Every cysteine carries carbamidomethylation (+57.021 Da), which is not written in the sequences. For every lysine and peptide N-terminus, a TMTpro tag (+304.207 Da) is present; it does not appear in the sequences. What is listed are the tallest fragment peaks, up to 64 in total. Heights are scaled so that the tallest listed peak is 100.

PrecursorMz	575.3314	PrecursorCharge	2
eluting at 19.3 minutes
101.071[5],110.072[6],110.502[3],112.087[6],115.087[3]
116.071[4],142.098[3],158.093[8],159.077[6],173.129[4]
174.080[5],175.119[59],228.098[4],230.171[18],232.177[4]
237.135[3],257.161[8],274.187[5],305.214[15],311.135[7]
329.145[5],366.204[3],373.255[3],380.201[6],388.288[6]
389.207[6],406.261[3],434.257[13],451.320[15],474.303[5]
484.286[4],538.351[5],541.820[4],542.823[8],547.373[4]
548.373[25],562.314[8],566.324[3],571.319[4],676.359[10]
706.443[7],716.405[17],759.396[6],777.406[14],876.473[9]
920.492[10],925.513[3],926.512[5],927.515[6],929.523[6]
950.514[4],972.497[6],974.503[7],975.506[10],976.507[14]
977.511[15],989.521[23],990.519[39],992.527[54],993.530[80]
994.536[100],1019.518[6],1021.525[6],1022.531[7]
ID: EQNTVVR
Certainty: very strong
Mods: only the fixed ones
Molecular formula: C42[13C]7H85N13[15N]2O16
Monoisotopic mass: 1148.6474 Da
Error: +0.7 ppm
Cleavages seen: 6 of 6
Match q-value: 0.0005
Order not shown by the fragments: none
Peaks accounted for: 175.119 y1, 274.187 y2, 373.255 y3, 474.303 y4, 716.405 y6, 434.257 b1, 562.314 b2, 676.359 b3, 777.406 b4, 876.473 b5, 158.093 y1-NH3, 257.161 y2-NH3, 571.319 y5-NH3, 759.396 b4-H2O, 406.261 a1, 566.324 prec-H2O²⁺, 101.071 imm Q, 112.087 imm R-NH3, 305.214 cleaved tag

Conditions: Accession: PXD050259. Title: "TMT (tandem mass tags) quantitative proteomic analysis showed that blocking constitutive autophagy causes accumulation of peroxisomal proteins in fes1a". The origin of the sample is Arabidopsis thaliana. Digestion was done with trypsin. The peptide ions were fragmented by HCD; the mass spectrometer was Q Exactive HF.